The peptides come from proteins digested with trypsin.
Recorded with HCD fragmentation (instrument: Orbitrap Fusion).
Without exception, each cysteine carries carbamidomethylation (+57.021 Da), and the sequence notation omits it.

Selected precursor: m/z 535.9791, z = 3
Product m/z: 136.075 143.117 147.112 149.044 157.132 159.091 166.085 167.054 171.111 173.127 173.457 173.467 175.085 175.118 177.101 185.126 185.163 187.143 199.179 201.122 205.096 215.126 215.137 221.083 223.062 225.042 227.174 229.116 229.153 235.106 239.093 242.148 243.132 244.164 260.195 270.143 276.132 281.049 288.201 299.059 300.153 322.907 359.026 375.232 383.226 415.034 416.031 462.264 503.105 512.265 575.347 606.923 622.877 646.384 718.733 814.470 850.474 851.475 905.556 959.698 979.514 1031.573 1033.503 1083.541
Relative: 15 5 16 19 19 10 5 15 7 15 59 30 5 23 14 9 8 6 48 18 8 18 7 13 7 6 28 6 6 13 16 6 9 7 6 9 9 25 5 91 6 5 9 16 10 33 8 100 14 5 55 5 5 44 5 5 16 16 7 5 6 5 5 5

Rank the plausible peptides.
1) ILLSSLEGFAISSIR (prob. 99%)

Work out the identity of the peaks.
y1	175.118
y2	288.201
y3	375.232
y4	462.264
y5	575.347
y6	646.384
y8	850.474
y9	979.514
b2	227.174
b10	1031.573
a2	199.179
GFA internal	276.132
LEG internal	300.153
y8 iso1	851.475

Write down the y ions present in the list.
y1, y2, y3, y4, y5, y6, y8 and y9.

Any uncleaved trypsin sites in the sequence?
There are none.

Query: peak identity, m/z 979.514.
The ion at m/z 979.514 is y9, corresponding to the last 9 residues (EGFAISSIR), charge 1+.

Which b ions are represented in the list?
b2 and b10.